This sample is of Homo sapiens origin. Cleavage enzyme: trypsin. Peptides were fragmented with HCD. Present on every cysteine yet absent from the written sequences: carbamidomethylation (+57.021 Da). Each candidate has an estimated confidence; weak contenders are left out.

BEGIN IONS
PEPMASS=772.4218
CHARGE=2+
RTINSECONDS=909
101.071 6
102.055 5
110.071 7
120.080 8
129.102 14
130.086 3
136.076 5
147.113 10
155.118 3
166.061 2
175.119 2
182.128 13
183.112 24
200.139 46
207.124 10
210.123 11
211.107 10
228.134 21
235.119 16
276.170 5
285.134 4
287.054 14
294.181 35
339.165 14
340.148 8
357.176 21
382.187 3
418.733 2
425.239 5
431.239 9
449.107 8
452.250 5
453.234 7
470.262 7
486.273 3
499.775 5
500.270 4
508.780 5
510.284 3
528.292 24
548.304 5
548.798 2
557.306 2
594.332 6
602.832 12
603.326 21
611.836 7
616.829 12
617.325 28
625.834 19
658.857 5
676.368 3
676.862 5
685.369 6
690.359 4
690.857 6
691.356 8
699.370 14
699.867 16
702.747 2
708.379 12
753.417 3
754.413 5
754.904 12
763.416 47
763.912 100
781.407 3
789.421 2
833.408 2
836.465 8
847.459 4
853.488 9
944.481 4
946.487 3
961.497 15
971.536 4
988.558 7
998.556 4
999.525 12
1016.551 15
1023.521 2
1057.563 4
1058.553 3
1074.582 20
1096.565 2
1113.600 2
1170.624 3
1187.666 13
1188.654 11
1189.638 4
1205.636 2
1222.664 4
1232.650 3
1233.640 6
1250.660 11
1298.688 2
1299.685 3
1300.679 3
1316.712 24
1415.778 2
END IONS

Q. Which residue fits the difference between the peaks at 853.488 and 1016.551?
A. The observed gap, 163.063, agrees with the residue mass of tyrosine (Y), 163.063.

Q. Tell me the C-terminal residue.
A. K, lysine.

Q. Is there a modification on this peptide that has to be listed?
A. The answer is no.

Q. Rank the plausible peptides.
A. QVEILNRYPHFK
Certainty: 0.99
Close rivals: -

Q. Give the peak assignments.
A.
101.071 a1
102.055 E immonium
110.071 H immonium
120.080 F immonium
129.102 y1-H2O
130.086 y1-NH3
136.076 Y immonium
147.113 y1
200.139 a2
207.124 internal PH-CO
210.123 b2-H2O
211.107 b2-NH3
228.134 b2
235.119 internal PH
276.170 y2-H2O
285.134 internal HF
294.181 y2
339.165 b3-H2O
340.148 b3-NH3
357.176 b3
382.187 internal PHF
418.733 b7-NH3++
431.239 y3
452.250 b4-H2O
453.234 b4-NH3
470.262 b4
499.775 b8-H2O++
500.270 b8-NH3++
508.780 b8++
510.284 y4-H2O
528.292 y4
548.304 b9-H2O++
557.306 b9++
594.332 y9++
616.829 b10-H2O++
617.325 b10-NH3++
625.834 b10++
658.857 y10++
690.359 b11-H2O++
690.857 b11-NH3++
691.356 y5
699.370 b11++
699.867 b11++ isotope
763.416 p-H2O++
763.912 p-NH3++
836.465 b7-NH3
847.459 y6
853.488 b7
961.497 y7
988.558 a8
999.525 b8-NH3
1016.551 b8
1057.563 y8-NH3
1074.582 y8
1113.600 b9
1187.666 y9
1222.664 a10
1232.650 b10-H2O
1233.640 b10-NH3
1250.660 b10
1298.688 y10-H2O
1299.685 y10-NH3
1300.679 y10-NH3 isotope
1316.712 y10
1415.778 y11

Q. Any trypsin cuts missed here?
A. 1, after R7.

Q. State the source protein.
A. Epoxide hydrolase 1 (EPHX1, P07099), residues 106 to 117.

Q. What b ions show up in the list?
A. b2, b3, b4, b7, b8, b9, b10 and b11.